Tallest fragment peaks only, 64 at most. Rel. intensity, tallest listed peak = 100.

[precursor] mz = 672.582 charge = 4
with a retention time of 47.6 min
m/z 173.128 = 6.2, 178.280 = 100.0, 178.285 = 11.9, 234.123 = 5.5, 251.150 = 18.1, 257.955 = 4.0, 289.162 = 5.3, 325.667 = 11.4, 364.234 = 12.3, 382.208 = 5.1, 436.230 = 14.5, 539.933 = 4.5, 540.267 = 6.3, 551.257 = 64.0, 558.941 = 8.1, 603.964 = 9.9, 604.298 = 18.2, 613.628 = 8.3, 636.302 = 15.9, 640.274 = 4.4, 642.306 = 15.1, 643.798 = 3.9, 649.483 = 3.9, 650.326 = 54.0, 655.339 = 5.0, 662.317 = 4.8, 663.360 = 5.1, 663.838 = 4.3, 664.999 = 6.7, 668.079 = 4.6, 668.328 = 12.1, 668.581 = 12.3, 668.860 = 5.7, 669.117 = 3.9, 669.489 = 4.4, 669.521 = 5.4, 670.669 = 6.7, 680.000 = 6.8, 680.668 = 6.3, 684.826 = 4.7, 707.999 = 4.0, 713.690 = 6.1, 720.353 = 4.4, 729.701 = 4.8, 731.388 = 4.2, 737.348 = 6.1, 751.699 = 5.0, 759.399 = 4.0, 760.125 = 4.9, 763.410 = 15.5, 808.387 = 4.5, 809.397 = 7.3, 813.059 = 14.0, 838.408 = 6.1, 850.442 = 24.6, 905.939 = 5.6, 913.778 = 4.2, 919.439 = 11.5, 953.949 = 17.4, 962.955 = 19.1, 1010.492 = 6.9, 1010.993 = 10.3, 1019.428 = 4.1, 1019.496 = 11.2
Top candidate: LHLEEDAGKLTHTGDGYSLVDFNR (secure)
PTMs: none | Chemical formula: C117H179N33O40 | Matched intensity: 58% | Bond coverage: 13 of 23 | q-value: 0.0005 | Protein match: Aspartyl/glutamyl-tRNA(Asn/Gln) amidotransferase subunit B (gatB, O30509) | Protein positions: 121-144 | Organism: Bacillus subtilis | Precursor neutral mass: 2686.299 Da | Stretches of unproven order: L1-H2, E4-D6, G8-D15
Marked peaks: 289.16: y2; 436.23: y3; 551.26: y4; 650.33: y5; 325.67: y5(2+); 763.41: y6; 382.21: y6(2+); 850.44: y7; 813.06: y22(3+); 251.15: b2; 364.23: b3; 737.35: b6; 808.39: b7; 809.40: b15(2+); 539.93: b15(3+); 558.94: b16(3+); 919.44: b17(2+); 962.96: b18(2+); 642.31: b18(3+); 1019.50: b19(2+); 680.00: b19(3+); 838.41: b23(3+); 663.84: b12-H2O(2+); 953.95: b18-H2O(2+); 1010.49: b19-H2O(2+); 1010.99: b19-NH3(2+); 668.08: prec-H2O(4+); 668.33: prec-NH3(4+); 540.27: b15(3+) 13C; 668.58: prec-NH3(4+) 13C

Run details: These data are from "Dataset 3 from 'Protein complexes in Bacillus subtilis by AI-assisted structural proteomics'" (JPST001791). organism=Bacillus subtilis subsp. subtilis str. 168. The proteins were cleaved with trypsin. What were the spectra measured on? Orbitrap Fusion Lumos.